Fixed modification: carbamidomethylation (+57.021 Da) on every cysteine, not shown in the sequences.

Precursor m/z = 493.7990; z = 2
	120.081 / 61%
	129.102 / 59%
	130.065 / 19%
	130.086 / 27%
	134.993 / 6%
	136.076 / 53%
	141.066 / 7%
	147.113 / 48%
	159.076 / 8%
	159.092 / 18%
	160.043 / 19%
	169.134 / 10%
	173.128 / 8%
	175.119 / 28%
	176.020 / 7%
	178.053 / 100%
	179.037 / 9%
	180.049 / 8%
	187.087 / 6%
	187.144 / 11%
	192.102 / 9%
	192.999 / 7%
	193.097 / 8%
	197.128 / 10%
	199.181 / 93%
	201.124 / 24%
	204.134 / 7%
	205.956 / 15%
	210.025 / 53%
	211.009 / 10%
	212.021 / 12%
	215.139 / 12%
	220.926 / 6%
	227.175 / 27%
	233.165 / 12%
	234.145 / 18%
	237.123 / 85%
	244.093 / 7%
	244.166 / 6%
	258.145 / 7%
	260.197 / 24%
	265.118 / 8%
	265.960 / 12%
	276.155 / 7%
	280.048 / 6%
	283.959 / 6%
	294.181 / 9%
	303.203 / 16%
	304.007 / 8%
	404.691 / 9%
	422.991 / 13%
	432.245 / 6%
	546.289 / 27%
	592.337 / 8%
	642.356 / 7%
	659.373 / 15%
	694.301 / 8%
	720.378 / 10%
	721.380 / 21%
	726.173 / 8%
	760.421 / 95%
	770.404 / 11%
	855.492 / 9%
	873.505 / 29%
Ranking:
  ILTLNEGVK, probability 99%
Formula: C44H79N11O14
Protein: Serine/threonine-protein phosphatase 2A activator (PTPA, Q15257)
Protein positions: 52-60
Protein's organism: Homo sapiens
Precursor neutral mass: 985.583 Da
Annotated peaks: 129.102 y1-H2O | 130.086 y1-NH3 | 147.113 y1 | 199.181 a2 | 227.175 b2 | 303.203 y3 | 432.245 y4 | 546.289 y5 | 659.373 y6 | 760.421 y7 | 855.492 y8-H2O | 873.505 y8

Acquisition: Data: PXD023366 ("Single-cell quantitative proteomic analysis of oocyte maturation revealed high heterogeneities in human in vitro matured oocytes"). The sample was prepared from Homo sapiens. Sample conditions: material: oocyte (single cell); time: metaphase II; treatment: in vitro maturation. Proteins were cut into peptides with trypsin. The instrument was Q Exactive HF, and the fragmentation method was HCD.